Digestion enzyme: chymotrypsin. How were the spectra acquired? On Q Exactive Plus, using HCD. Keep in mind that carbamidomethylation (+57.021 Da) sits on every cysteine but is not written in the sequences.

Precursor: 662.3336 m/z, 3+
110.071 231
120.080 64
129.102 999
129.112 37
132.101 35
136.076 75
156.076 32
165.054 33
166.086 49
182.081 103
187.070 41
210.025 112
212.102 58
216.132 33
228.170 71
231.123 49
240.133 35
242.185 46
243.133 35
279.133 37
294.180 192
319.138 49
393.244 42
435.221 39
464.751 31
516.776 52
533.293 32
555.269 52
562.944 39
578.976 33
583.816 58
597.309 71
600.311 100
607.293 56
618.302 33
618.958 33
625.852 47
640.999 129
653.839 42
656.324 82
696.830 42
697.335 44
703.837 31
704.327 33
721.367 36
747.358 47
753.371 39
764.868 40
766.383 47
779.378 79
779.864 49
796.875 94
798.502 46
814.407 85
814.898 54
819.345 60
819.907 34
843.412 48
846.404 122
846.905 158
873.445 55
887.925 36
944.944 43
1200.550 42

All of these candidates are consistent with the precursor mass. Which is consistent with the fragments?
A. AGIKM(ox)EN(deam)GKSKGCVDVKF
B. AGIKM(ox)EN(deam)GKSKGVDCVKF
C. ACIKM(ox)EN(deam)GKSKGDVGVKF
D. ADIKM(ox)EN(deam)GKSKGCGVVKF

D, ADIKM(ox)EN(deam)GKSKGCGVVKF.

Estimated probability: 99%
Explained peaks:
120.08 imm F
166.09 y1+
187.07 b2+
294.18 y2+
393.24 y3+
583.82 y11++
600.31 y16+++
641.00 precursor-CH4SO+++
656.32 precursor-H2O+++
697.34 y13-NH3++
704.33 b6+
766.38 y7+
779.38 y14++
796.88 b15++
819.35 b7+
843.41 y15++
846.40 b16++
846.91 b16++ iso1